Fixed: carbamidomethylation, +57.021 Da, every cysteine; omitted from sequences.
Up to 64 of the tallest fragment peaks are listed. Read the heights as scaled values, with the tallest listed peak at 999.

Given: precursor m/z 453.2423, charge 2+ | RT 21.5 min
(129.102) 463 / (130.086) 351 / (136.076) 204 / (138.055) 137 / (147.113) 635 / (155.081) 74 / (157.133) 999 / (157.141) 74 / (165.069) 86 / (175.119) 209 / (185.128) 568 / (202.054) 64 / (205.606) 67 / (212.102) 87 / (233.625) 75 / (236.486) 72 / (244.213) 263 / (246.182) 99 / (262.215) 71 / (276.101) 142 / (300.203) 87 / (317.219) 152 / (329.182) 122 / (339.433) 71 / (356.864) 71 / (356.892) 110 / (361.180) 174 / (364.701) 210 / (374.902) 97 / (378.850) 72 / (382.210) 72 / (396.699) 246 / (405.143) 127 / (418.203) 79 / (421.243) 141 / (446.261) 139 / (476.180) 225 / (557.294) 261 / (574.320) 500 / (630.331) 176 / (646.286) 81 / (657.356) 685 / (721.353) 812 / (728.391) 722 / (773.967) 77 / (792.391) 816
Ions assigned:
* 147.113 = y_1 +K
* 246.182 = y_2 +V
* 317.219 = y_3 +A
* 446.261 = y_4 +E
* 574.320 = y_5 +Q
* 721.353 = y_6 +M[+15.9949]
* 361.180 = y_6++
* 792.391 = y_7 +A
* 396.699 = y_7++
* 185.128 = b_2 +LA
* 129.102 = y_1-H2O
* 130.086 = y_1-NH3
* 557.294 = y_5-NH3
* 657.356 = y_6-CH4SO
* 329.182 = y_6-CH4SO++
* 728.391 = y_7-CH4SO
* 364.701 = y_7-CH4SO++
* 157.133 = a_2
* 421.243 = parent-CH4SO++
* 276.101 = internal M[+15.9949]Q
* 405.143 = internal M[+15.9949]QE
* 476.180 = internal AM[+15.9949]QE
Sequences that fit:
1) LAM[+15.9949]QEAVK (confidence 99%)
Molecular formula: C38H68N10O13S | Calculated monoisotopic mass: 904.4688 Da | Mass error: +1.4 ppm | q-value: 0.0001 | Protein match: T-complex protein 1 subunit alpha (EHI_155220, C4LW75) | Neutral mass: 904.470 Da

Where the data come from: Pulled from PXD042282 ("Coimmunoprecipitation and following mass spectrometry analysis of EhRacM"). Taxon: Entamoeba histolytica HM-1:IMSS. Experimental condition: strain: HM-1:IMSS; material: trophozoites; genotype: HA-EhRacM overexpression; treatment: DSP crosslinking; medium: BIS medium; extract: anti-HA co-immunoprecipitation eluate. Digestion protease: trypsin. Instrument of acquisition: Orbitrap Fusion Lumos.